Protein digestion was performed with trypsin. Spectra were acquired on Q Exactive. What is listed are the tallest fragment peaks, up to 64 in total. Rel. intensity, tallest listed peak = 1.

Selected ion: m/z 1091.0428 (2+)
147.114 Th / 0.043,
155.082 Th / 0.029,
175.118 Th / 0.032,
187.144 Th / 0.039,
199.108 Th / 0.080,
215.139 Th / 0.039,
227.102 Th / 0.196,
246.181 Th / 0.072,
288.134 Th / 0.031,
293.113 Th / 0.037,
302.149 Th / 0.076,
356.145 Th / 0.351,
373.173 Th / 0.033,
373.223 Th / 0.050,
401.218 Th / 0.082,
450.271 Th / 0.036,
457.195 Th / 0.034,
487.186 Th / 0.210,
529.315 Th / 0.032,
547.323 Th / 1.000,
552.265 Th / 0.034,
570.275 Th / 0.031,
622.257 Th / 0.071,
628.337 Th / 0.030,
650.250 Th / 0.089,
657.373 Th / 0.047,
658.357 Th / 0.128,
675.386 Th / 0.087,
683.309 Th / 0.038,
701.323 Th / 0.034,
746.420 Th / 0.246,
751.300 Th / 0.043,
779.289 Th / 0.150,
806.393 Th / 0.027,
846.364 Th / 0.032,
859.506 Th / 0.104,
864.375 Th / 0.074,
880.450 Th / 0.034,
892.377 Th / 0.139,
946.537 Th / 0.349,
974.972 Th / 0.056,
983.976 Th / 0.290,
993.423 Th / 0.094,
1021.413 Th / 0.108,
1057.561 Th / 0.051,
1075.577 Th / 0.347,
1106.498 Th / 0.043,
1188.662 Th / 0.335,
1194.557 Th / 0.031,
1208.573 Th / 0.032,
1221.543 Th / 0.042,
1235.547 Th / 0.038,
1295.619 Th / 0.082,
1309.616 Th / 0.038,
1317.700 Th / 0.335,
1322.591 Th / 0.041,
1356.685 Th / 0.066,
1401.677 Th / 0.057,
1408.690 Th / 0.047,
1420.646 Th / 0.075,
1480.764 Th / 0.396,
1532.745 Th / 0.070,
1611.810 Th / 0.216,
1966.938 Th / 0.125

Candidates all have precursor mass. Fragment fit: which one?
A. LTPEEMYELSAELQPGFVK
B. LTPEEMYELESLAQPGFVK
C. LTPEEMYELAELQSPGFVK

Pick B, LTPEEMYELESLAQPGFVK.

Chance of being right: 0.99
Labelled peaks: 147.114 y1, 246.181 y2, 450.271 y4, 547.323 y5, 675.386 y6, 746.420 y7, 859.506 y8, 946.537 y9, 1075.577 y10, 1188.662 y11, 1317.700 y12, 1480.764 y13, 1611.810 y14, 1966.938 y17, 983.976 y17 2+, 215.139 b2, 570.275 b5, 701.323 b6, 864.375 b7, 993.423 b8, 1106.498 b9, 1235.547 b10, 1322.591 b11, 658.357 y6-NH3, 1057.561 y10-H2O, 974.972 y17-H2O 2+, 552.265 b5-H2O, 683.309 b6-H2O, 846.364 b7-H2O, 187.144 a2, 155.082 internal PG, 199.108 internal TP, 227.102 internal PE, 293.113 internal YE, 302.149 internal PGF, 356.145 internal PEE, 401.218 internal PGFV, 457.195 internal TPEE, 487.186 internal PEEM, 650.250 internal PEEMY, 779.289 internal PEEMYE